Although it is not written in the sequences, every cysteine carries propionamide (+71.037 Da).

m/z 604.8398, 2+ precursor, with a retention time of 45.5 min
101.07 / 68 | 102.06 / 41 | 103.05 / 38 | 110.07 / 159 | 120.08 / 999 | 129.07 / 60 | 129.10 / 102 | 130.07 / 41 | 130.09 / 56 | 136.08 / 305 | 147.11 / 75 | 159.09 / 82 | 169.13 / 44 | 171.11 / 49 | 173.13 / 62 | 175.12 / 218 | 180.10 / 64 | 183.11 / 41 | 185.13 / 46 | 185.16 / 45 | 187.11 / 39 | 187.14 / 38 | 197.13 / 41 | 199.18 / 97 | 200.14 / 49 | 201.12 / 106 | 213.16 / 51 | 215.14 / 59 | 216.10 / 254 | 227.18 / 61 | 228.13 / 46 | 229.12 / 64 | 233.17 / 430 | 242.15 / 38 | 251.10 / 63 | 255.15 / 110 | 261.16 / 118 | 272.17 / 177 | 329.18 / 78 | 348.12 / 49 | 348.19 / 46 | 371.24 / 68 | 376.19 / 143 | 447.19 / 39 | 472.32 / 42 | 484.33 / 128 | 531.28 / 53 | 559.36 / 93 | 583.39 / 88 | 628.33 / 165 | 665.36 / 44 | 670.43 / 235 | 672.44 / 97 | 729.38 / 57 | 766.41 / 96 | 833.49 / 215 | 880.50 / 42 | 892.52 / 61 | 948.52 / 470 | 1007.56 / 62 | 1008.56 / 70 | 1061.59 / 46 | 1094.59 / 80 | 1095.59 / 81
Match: FLDYSVLVPR
Probability correct: 0.99
PTMs: none; Precursor mass error: +4.1 ppm; Bonds covered: 9 of 9; Observed mass: 1207.665 Da; Residues whose order the peaks leave open: none
What each peak is:
imm F: 120.08
imm Y: 136.08
VP-28 internal: 169.13
y1: 175.12
VL-28 internal: 185.16
SV internal: 187.11
VP internal: 197.13
LD-28 internal: 201.12
VL internal: 213.16
LD internal: 229.12
a2: 233.17
YS internal: 251.10
y2-17: 255.15
b2: 261.16
y2: 272.17
a3: 348.19
y3: 371.24
b3: 376.19
y4: 484.33
y5: 583.39
y6: 670.43
y7: 833.49
y8: 948.52
y9: 1061.59

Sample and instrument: The peptides result from digestion with trypsin. Mass spectrometer used: Q Exactive.